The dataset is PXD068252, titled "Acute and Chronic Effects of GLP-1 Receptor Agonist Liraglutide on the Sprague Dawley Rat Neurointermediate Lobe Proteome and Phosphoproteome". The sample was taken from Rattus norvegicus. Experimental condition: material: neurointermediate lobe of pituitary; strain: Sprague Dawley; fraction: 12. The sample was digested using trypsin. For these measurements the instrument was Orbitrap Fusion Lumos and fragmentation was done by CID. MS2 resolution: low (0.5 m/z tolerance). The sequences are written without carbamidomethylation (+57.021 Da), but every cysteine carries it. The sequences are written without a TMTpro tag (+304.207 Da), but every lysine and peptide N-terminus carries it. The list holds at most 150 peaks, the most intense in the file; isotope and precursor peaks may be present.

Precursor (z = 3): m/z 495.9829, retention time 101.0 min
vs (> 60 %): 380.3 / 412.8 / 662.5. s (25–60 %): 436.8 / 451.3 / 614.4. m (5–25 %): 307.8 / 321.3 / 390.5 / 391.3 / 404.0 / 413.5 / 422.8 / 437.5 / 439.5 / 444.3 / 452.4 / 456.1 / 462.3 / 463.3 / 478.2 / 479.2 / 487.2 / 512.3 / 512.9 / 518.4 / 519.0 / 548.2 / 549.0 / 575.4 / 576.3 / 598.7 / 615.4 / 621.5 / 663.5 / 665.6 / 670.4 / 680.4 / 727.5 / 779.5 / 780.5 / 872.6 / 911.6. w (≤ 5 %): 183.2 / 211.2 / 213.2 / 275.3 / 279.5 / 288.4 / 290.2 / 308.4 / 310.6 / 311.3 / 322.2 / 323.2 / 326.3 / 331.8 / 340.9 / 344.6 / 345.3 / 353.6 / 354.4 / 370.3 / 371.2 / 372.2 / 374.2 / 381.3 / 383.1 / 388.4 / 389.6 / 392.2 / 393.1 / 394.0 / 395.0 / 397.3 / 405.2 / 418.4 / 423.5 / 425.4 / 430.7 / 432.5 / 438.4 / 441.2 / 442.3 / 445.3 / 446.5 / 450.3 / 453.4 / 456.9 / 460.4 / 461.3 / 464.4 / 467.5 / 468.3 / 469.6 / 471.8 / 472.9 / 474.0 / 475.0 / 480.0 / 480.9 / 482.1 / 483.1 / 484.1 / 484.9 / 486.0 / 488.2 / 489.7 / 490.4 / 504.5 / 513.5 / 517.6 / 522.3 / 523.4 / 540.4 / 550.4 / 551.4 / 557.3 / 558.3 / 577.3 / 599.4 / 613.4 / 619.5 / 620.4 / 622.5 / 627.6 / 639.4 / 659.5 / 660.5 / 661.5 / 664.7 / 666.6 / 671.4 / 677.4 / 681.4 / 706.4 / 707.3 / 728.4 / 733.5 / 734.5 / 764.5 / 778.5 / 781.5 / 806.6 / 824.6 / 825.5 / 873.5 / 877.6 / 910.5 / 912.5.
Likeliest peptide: FPLPIYK, confident, 99%
Modified residues: only the fixed ones; Monoisotopic mass: 1484.9252 Da; Precursor error: +1.1 ppm; Source protein: Solute carrier family 23 member 2 (Slc23a2, Q9WTW8); Taxon: Rattus norvegicus; Order not shown by the fragments: F1-L3
Ions assigned: 451.3 -> y1 +K; 614.4 -> y2 +Y; 307.8 -> y2^2; 727.5 -> y3 +I; 824.6 -> y4 +P; 412.8 -> y4^2; 662.5 -> b3 +FPL; 380.3 -> b4^2 +P; 872.6 -> b5 +I; 436.8 -> b5^2; 615.4 -> y2+i; 663.5 -> b3+i; 728.4 -> y3+i; 825.5 -> y4+i; 873.5 -> b5+i